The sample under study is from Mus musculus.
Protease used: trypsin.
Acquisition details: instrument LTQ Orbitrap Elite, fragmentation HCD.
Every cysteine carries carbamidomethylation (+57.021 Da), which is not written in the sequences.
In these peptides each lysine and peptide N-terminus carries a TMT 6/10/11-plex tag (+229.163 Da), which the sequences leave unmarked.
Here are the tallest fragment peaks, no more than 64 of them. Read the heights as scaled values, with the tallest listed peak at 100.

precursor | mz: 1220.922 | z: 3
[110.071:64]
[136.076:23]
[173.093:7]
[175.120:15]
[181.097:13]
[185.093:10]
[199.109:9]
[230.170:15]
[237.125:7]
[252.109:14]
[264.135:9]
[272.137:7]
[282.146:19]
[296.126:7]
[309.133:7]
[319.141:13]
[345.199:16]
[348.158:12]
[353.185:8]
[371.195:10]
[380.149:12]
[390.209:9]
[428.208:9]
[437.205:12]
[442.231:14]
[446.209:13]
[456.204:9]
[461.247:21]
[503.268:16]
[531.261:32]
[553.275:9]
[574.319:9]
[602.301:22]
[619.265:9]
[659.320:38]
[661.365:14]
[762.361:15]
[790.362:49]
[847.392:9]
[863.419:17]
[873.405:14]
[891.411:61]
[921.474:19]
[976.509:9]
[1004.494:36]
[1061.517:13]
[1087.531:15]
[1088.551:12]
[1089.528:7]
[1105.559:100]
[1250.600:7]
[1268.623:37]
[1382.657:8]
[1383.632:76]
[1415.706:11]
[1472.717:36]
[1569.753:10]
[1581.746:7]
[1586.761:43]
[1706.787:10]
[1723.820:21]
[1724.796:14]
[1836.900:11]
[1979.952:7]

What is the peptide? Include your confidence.
#1 DGEAGMTLTYDPTTAALHNGFYPSPYSIATNR, probability 99%

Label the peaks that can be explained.
1383.63 b11; 110.07 H immonium; 891.41 b7; 790.36 b6; 1586.76 y14; 659.32 b5; 1268.62 b10; 1004.49 b8; 1472.72 y13; 531.26 b3; 136.08 Y immonium; 602.30 b4; 461.25 y4; 1723.82 y15; 921.47 y8; 282.15 internal PSP; 863.42 a7; 503.27 a3; 345.20 b1; 230.17 whole tag; 1087.53 b9-18; 175.12 y1; 252.11 internal HN; 442.23 internal PTTAA; 661.37 y6; 873.41 b7-18; 181.10 internal PT-18; 319.14 internal NGF; 348.16 internal YPS; 1088.55 y10-17; 1836.90 y16; 1415.71 y12; 371.20 internal PTTA; 185.09 internal PS; 1706.79 y15-17; 1569.75 y14-17; 199.11 internal PT; 390.21 y3; 264.14 internal PSP-18; 272.14 y2-17; 309.13 internal HNG; 173.09 internal TA; 1250.60 b10-18; 1581.75 b13